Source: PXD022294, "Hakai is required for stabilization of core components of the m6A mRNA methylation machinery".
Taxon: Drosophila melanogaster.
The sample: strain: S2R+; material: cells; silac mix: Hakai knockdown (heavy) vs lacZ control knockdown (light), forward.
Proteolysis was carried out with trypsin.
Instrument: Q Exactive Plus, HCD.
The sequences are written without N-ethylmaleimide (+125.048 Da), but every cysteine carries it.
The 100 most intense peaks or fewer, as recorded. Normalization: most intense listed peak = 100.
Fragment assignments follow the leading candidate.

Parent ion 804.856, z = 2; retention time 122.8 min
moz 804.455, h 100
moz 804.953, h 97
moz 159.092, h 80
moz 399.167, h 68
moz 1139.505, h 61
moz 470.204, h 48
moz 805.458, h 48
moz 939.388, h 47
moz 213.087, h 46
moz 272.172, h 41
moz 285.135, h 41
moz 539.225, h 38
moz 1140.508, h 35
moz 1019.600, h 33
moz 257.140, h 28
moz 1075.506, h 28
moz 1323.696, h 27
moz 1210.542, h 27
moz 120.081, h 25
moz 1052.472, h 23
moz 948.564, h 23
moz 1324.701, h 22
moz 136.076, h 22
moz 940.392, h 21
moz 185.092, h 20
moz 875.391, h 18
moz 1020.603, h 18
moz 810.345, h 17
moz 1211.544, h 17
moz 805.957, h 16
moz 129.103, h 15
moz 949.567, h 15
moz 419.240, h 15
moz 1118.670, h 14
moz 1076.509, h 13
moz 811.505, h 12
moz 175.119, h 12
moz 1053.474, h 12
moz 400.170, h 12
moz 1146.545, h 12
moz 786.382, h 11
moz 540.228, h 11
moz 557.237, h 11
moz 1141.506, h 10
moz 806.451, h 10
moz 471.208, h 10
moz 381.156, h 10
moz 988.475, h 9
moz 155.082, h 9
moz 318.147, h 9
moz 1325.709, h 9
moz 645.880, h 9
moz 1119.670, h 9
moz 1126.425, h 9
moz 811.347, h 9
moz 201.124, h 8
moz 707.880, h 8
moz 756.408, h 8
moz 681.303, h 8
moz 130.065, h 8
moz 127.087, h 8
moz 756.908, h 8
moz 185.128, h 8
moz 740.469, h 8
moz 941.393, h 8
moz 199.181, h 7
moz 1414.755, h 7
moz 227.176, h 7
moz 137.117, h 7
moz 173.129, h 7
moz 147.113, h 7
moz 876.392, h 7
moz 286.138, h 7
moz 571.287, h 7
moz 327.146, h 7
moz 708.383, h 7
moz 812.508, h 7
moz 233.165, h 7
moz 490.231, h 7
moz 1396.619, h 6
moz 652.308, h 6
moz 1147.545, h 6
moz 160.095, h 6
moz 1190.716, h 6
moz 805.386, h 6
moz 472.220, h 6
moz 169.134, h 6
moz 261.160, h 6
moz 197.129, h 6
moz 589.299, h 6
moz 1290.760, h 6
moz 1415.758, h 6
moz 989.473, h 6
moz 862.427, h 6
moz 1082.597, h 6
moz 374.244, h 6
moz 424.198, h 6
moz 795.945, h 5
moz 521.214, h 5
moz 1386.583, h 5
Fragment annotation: {"120.081": "F immonium", "159.092": "W immonium", "160.095": "W immonium 13C", "173.129": "internal SI-CO", "175.119": "y1", "185.092": "a2", "201.124": "internal SI", "213.087": "b2", "272.172": "y2", "381.156": "b3-H2O", "399.167": "b3", "400.170": "b3 13C", "419.240": "y3", "470.204": "b4", "471.208": "b4 13C", "539.225": "b5-H2O", "540.228": "b5-H2O 13C", "557.237": "b5", "652.308": "b6-H2O", "681.303": "y5", "810.345": "y6", "811.347": "y6 13C", "875.391": "y7-CH4SO", "876.392": "y7-CH4SO 13C", "939.388": "y7", "940.392": "y7 13C", "941.393": "y7 13C2", "988.475": "y8-CH4SO", "989.473": "y8-CH4SO 13C", "1052.472": "y8", "1053.474": "y8 13C", "1075.506": "y9-CH4SO", "1076.509": "y9-CH4SO 13C", "1139.505": "y9", "1140.508": "y9 13C", "1141.506": "y9 13C2", "1146.545": "y10-CH4SO", "1147.545": "y10-CH4SO 13C", "1210.542": "y10", "1211.544": "y10 13C", "1396.619": "y11"}
Likeliest peptide: [Delta:H(2)C(2)]-ADWASIEEM[Oxidation]DFPR (probable)
Modified residues: an acetaldehyde adduct on the N-terminus and oxidation on M9
Intensity explained: 51%
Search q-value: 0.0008
Protein's organism: Drosophila melanogaster
Order taken from the database: A1-D2, M9-D10